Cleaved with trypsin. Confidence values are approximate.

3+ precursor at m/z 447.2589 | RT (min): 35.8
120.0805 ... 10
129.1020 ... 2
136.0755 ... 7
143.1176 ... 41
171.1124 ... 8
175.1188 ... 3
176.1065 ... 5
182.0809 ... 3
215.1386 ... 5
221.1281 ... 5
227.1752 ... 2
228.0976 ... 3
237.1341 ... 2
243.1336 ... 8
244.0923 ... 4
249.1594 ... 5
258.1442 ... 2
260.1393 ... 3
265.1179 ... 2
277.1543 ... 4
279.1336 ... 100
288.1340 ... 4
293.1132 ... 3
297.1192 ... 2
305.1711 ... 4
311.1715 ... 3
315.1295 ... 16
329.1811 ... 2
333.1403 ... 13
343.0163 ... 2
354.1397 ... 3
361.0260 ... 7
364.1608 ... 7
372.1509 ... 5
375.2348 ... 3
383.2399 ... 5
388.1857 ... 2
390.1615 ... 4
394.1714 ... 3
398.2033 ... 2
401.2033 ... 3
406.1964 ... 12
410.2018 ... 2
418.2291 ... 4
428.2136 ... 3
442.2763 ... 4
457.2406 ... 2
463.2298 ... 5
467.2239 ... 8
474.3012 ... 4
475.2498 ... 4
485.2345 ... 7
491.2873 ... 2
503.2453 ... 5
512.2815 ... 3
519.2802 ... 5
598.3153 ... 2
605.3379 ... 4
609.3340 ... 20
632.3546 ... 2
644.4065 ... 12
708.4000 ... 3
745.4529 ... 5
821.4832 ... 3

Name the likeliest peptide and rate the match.
1. IEYILVPEHVK (confidence 0.99)

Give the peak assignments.
y5 609.3340; b3 406.1964; b2 243.1336; Y immonium 136.0755; a2 215.1386; b4 519.2802; y3 383.2399; y5^2 305.1711; y7 821.4832; y4 512.2815; y6 708.4000; a4 491.2873; y1-18 129.1020; b3-18 388.1857

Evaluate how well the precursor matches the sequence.
We calculate m/z 447.2589, so the error is +0.1 ppm.